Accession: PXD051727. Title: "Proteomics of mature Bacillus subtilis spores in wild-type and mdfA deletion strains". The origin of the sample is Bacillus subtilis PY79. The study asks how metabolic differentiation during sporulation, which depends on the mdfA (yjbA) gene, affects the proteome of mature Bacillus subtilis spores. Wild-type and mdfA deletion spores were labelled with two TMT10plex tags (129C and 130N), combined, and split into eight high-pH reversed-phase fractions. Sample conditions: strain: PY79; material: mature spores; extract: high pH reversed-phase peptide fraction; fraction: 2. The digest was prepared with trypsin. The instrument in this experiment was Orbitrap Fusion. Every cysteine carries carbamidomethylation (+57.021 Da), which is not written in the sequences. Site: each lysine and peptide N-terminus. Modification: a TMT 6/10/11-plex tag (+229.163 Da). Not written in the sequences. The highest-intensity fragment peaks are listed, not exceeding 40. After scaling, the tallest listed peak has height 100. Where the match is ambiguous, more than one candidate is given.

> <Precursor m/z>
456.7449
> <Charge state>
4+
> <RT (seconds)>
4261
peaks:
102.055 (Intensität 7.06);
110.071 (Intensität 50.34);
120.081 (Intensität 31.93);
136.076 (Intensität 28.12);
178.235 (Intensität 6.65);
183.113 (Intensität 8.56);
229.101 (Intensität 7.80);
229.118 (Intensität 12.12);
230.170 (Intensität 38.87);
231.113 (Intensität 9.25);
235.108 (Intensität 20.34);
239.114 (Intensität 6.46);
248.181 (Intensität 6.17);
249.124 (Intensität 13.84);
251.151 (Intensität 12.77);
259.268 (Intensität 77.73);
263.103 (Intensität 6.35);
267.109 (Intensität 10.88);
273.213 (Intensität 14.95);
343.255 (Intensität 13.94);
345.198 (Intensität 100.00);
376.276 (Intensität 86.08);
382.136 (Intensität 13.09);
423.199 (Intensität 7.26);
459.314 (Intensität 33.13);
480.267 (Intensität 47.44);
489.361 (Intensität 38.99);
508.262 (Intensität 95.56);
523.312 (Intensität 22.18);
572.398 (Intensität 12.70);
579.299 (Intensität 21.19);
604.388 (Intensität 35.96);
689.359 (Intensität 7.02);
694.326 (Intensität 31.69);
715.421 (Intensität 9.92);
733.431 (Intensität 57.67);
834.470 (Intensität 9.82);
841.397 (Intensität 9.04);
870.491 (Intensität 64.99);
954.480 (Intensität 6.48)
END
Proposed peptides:
* DYADFLHEDLK (0.99)
Modifications: only the fixed ones
Molecular formula: C78[13C]8H128N16[15N]2O25
Monoisotopic mass: 1822.9507 Da
Matched intensity: 77%
Protein match: Small ribosomal subunit protein uS3 (rpsC, P21465)
Residues: 27-37
Protein's organism: Bacillus subtilis
Peak identities: 345.198 = b1, 508.262 = b2, 376.276 = y1, 870.491 = y5, 733.431 = y4, 110.071 = immonium H, 480.267 = a2, 489.361 = y2, 230.170 = tag ion, 604.388 = y3, 120.081 = immonium F, 694.326 = b4, 136.076 = immonium Y, 579.299 = b3, 235.108 = internal YA, 382.136 = internal HED, 251.151 = internal LH, 229.118 = internal DL, 267.109 = internal HE, 715.421 = y4-H2O, 841.397 = b5, 102.055 = immonium E, 954.480 = b6, 239.114 = internal HE-CO, 263.103 = internal DF